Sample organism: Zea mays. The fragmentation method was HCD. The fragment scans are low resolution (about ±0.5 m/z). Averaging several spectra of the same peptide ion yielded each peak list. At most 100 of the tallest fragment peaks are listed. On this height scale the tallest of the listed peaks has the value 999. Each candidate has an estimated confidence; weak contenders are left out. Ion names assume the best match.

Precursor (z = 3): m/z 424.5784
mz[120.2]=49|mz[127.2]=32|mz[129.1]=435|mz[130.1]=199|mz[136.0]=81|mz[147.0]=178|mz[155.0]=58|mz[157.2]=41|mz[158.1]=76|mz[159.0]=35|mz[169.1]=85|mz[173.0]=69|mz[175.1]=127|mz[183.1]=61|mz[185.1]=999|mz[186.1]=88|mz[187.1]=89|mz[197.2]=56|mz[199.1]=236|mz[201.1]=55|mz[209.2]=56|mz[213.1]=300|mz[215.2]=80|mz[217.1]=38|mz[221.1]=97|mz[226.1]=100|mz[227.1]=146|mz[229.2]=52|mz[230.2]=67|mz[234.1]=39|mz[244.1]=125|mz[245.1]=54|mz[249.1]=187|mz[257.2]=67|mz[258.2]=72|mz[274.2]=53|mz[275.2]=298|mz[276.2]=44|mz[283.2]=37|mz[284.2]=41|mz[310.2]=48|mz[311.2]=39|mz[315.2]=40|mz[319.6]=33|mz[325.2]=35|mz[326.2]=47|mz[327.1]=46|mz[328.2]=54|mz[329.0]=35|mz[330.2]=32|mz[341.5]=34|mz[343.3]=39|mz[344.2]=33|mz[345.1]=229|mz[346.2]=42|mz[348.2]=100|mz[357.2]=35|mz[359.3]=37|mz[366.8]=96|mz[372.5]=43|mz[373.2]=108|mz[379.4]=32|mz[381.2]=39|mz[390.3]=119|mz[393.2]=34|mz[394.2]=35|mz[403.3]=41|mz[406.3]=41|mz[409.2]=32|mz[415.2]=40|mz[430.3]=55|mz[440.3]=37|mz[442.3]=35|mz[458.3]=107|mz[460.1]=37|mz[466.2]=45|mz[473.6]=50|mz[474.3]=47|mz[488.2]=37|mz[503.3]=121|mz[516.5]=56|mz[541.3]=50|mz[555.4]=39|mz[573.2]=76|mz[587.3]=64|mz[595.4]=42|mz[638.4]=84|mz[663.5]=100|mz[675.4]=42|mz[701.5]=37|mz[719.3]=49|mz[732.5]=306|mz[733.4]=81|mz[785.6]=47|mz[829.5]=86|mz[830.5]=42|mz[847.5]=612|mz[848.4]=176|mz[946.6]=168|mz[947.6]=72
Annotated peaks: 147.0 -> y1 +K; 275.2 -> y2 +K; 390.3 -> y3 +D; 503.3 -> y4 +I; 675.4 -> y6 +GD; 226.1 -> y6^3; 732.5 -> y7 +G; 366.8 -> y7^2; 847.5 -> y8 +D; 946.6 -> y9 +V; 213.1 -> b2 +VL; 326.2 -> b3 +L; 129.1 -> y1-H2O; 373.2 -> y3-NH3; 185.1 -> a2; 733.4 -> y7 13C; 848.4 -> y8 13C; 947.6 -> y9 13C
Ranked matches:
1. VLLVDGGDIDKK: 99%
Modifications: none; Theoretical neutral mass: 1270.7133 Da; Bonds covered: 9 of 11